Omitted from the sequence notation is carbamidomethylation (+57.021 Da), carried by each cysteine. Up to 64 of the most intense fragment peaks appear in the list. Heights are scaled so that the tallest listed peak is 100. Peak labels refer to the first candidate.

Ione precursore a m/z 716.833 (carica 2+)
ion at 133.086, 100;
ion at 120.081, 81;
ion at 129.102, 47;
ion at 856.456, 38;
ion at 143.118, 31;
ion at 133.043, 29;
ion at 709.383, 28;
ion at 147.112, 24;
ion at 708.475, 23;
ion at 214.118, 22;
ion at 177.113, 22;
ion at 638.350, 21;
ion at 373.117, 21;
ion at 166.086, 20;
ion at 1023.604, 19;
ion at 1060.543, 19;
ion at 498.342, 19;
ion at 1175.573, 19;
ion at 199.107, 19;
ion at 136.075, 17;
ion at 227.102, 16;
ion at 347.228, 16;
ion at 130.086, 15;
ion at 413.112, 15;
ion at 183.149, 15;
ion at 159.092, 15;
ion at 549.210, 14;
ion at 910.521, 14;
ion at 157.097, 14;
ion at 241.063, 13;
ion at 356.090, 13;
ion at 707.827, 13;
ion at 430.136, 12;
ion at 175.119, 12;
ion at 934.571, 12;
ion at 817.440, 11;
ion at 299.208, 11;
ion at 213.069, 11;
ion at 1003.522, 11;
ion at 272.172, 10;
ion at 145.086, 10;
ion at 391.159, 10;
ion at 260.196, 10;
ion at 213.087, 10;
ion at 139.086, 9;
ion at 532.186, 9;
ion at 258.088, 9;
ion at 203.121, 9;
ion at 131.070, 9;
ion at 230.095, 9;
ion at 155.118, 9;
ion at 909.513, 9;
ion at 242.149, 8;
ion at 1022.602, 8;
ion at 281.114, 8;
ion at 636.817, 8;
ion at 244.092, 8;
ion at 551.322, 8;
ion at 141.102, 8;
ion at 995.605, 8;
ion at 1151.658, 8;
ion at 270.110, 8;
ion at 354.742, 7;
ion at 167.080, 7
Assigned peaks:
- y1 +K, 147.112
- y2 +L, 260.196
- y3 +S, 347.228
- y5 +GF, 551.322
- y6 +S, 638.350
- y7 +A, 709.383
- y8 +F, 856.456
- y9 +F, 1003.522
- y10 +G, 1060.543
- y11 +D, 1175.573
- y12++ +P, 636.817
- b2 +CP, 258.088
- b3 +D, 373.117
- b4 +G, 430.136
- y1-H2O, 129.102
- y1-NH3, 130.086
- a1, 133.043
- a2, 230.095
- prec-H2O++, 707.827
- PDG internal, 270.110
- imm. F, 120.081
Candidate sequences:
1. CPDGFFASGFSLK, very strong
PTMs: only the fixed ones; Formula: C66H93N15O19S; Theoretical neutral mass: 1431.6493 Da; Explained intensity: 41%; Bond coverage: 11 of 12; Protein: Vitelline membrane outer layer protein 1 homolog (VMO1, Q7Z5L0); Location: 53-65; Precursor neutral mass: 1431.651 Da

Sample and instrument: The sample was sourced from Homo sapiens. Urine ultrafiltration separating proteins (retentate, digested) from endogenous peptides (filtrate); each fractionated into pooled fractions (3-5, 6, 7-9); LC-MS/MS on Q Exactive, duplicate injections. Fragmented using HCD.